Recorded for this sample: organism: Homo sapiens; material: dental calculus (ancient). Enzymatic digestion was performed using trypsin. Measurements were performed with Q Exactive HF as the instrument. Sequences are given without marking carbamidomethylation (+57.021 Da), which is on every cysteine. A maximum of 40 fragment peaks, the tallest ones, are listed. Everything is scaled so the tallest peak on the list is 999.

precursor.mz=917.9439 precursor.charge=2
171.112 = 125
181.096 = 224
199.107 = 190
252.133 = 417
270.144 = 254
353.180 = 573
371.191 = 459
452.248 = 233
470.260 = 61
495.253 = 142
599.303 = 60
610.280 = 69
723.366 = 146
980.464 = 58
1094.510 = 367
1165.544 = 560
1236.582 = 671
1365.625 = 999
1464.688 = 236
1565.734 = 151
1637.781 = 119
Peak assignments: y4 (495.253), y5 (610.280), y6 (723.366), y8 (980.464), y9 (1094.510), y10 (1165.544), y11 (1236.582), y12 (1365.625), y13 (1464.688), y14 (1565.734), b2 (199.107), b3 (270.144), b4 (371.191), b5 (470.260), b6 (599.303), b2-18 (181.096), b3-18 (252.133), b4-18 (353.180), b5-18 (452.248), a2 (171.112)
What it could be:
1) PTATVEAANEQLDNYAK | 99%
Precursor mass error: -0.7 ppm
Measured neutral mass: 1833.873 Da